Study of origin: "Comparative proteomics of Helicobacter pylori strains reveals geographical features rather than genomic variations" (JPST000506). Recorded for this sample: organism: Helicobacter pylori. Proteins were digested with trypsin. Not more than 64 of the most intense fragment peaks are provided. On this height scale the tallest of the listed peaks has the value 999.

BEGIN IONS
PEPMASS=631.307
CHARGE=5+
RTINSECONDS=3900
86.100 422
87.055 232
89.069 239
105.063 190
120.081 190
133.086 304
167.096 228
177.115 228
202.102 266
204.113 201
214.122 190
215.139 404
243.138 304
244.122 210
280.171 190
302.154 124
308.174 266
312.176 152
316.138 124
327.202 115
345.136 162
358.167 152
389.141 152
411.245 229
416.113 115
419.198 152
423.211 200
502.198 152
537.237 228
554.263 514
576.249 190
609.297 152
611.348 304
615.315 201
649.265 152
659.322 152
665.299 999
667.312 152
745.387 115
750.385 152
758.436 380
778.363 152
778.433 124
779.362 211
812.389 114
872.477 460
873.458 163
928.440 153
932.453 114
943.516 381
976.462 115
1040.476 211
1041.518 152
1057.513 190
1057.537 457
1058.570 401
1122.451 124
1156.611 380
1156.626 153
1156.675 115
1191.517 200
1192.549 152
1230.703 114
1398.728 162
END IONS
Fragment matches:
312.176,y_2 +HR
411.245,y_3 +V
758.436,y_6 +FSL
872.477,y_7 +N
943.516,y_8 +A
1057.537,y_9 +N
1156.626,y_10 +V
1398.728,y_12 +EI
308.174,b_2 +(cam)-HI
537.237,b_4 +DN
665.299,b_5 +Q
976.462,b_8-17
1191.517,b_10-18
167.096,a_1
327.202,IVN internal
87.055,imm(N)
120.081,imm(F)
First choice: (cam)-HIDNQISQESVDSMIEIVNANFSLVHR
Probability: 25%
Competing matches: H(cam)IDNQISQESVDSMIEIVNANFSLVHR [15%]; something else [60%]
The peaks do not settle the modification site.
Measured neutral mass: 3151.499 Da